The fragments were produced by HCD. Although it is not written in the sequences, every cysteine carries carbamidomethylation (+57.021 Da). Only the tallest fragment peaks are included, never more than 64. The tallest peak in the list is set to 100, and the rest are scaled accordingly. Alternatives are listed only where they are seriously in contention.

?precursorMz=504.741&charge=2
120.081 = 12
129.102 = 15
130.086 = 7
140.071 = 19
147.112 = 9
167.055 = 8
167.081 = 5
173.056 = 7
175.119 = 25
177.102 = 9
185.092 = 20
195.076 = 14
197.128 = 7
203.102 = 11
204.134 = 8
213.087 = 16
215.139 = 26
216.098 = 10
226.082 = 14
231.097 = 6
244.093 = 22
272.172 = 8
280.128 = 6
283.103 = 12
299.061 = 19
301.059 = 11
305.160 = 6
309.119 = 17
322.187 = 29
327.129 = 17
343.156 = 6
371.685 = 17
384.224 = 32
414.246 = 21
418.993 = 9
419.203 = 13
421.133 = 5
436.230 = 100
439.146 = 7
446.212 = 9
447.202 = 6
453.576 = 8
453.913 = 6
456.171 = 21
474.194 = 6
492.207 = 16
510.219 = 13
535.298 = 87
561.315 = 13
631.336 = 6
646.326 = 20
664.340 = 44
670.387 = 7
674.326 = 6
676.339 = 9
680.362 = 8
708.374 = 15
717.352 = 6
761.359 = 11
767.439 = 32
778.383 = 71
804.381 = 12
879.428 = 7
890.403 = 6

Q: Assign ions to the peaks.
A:
175.12 → y1
322.19 → y2
436.23 → y3
535.30 → y4
664.34 → y5
778.38 → y6
879.43 → y7
231.10 → b2
305.16 → y2-NH3
419.20 → y3-NH3
646.33 → y5-H2O
761.36 → y6-NH3
213.09 → b2-H2O
327.13 → b3-H2O
456.17 → b4-H2O
203.10 → a2
216.10 → internal TN
226.08 → internal NE-H2O
244.09 → internal NE
120.08 → Imm-F

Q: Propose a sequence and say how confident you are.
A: ETNEVNFR (0.99)

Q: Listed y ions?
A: y1, y2, y3, y4, y5, y6 and y7.

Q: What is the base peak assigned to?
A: m/z 436.230 is due to y3, that is, the last 3 residues (NFR), charge 1+.

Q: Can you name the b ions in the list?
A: b2.

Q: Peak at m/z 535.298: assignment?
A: m/z 535.298 is due to y4, that is, the last 4 residues (VNFR), charge 1+.